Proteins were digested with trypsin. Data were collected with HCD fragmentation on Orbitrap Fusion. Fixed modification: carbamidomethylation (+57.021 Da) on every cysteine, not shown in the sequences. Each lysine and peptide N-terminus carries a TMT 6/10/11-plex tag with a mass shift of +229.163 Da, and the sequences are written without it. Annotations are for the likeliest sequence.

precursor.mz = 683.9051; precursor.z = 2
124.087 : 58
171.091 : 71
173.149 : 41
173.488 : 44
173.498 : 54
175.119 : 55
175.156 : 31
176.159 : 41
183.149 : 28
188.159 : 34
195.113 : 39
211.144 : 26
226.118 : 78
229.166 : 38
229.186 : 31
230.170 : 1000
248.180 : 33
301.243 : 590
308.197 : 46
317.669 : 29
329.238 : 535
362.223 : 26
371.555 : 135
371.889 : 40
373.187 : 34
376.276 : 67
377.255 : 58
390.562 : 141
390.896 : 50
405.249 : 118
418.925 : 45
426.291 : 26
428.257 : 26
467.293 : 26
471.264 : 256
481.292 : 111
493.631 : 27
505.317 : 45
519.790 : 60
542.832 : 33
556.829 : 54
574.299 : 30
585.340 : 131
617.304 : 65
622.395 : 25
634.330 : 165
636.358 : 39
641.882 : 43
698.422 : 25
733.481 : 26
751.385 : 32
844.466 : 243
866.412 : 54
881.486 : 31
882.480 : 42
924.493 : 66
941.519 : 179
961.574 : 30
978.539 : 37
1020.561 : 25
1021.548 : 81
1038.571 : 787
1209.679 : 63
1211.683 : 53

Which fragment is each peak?
m/z 175.119: y1
m/z 634.330: y5
m/z 317.669: y5++
m/z 844.466: y7
m/z 941.519: y8
m/z 471.264: y8++
m/z 1038.571: y9
m/z 519.790: y9++
m/z 329.238: b1
m/z 426.291: b2
m/z 733.481: b5
m/z 617.304: y5-NH3
m/z 924.493: y8-NH3
m/z 1020.561: y9-H2O
m/z 1021.548: y9-NH3
m/z 301.243: a1
m/z 183.149: int PL-CO
m/z 195.113: int PP
m/z 211.144: int PL
m/z 226.118: int PQ
m/z 308.197: int PPL
m/z 373.187: int PQF
m/z 405.249: int PPPL
m/z 230.170: tag ion

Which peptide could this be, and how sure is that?
VPPPLPQFSR (confidence 0.99)

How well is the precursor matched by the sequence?
The computed m/z is 683.9059; the error is therefore -1.1 ppm.

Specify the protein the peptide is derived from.
Creatine kinase S-type, mitochondrial (A0A8D1V4Q3), residues 409 to 418 (not unique: other genes encoding it, 1).

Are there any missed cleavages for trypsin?
There are none.